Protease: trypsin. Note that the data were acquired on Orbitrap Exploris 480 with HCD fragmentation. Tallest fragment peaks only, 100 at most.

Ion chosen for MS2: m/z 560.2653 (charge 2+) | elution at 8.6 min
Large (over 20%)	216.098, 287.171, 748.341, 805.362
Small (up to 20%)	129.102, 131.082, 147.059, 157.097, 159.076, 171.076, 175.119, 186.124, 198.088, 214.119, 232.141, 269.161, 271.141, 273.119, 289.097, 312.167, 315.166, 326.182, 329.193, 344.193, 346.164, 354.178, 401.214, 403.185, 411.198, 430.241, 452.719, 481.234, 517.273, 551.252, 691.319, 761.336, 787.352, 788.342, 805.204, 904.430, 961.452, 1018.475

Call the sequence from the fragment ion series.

The precursor appears at m/z 560.2653 with charge 2+; its neutral mass is 1118.516 Da.

We read the y series from the C-terminus, starting from water plus a proton (19.018):
y1 175.119: +156.101 = R
y2 232.141: +57.022 = G
y3 329.193: +97.052 = P
y4 430.241: +101.048 = T
y5 517.273: +87.032 = S
y? 691.319: +174.046 = maybe A + C, or S + S; order not shown
y? 748.341: +57.022 = G
y? 805.362: +57.021 = G
y? 904.430: +99.068 = V
y? 961.452: +57.022 = G
y? 1018.475: +57.023 = G
Subtracting the last y ion from MH+: 101.05 = T

Series: b; read from: N-terminus; start: a proton (1.007):
b2 159.076: +158.069 = maybe A + S, or G + T; order not shown
b3 216.098: +57.022 = G
b4 315.166: +99.068 = V

So far the sequence reads TGGVGG[gap 174.046]STPGR, with masses in place of the unread parts.

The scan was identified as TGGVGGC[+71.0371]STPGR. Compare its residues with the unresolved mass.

174.046: C[+71.0371], 174.046 by calculation
Calculated mass 1118.514 Da; observed 1118.516 Da.

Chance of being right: 90%
Interpreted peaks:
805.362,y8+
216.098,b3+
748.341,y7+
287.171,a4+
329.193,y3+
517.273,y5+
129.102,internal GV-CO
691.319,y6+
159.076,b2+
961.452,y10+
430.241,y4+
904.430,y9+
315.166,b4+
312.167,y3-NH3+
452.719,y9++
1018.475,y11+
131.082,a2+
157.097,internal GV
354.178,b5-H2O+
175.119,y1+
403.185,y8++
481.234,y10++
411.198,b6-H2O+
346.164,y6++
214.119,internal GGV
198.088,b3-H2O+
289.097,internal GGC[+71.0371]
787.352,y8-H2O+
232.141,y2+
271.141,internal GGVG
788.342,y8-NH3+